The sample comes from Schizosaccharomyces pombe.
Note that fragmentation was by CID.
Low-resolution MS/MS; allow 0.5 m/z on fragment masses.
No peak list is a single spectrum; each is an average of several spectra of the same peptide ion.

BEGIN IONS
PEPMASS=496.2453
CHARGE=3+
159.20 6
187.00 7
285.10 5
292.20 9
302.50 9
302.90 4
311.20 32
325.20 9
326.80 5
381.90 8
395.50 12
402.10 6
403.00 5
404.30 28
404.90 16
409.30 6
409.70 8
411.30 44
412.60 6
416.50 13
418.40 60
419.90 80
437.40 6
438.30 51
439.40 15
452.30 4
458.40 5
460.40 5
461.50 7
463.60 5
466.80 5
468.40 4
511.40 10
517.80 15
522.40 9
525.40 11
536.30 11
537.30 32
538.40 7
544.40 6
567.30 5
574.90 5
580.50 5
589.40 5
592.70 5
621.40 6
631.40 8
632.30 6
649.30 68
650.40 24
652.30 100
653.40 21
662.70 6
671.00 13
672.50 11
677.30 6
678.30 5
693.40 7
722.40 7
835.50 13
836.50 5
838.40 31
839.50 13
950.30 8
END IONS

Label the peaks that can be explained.
438.30 y3, 537.30 y4, 652.30 y5, 326.80 y5^2+, 838.40 y6, 419.90 y6^2+, 292.20 b2, 536.30 b4, 649.30 b5, 325.20 b5^2+, 835.50 b6, 418.40 b6^2+, 525.40 b8^2+, 671.00 b10^2+, 631.40 b5-18, 159.20 immonium W, 439.40 y3 13C, 538.40 y4 13C, 650.40 b5 13C, 653.40 y5 13C, 836.50 b6 13C, 839.50 y6 13C

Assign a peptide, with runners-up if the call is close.
YKDEIWDVYQK
Match confidence: confident

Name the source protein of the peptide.
TPR repeat protein oca3 (oca3, O60110), residues 32 to 42.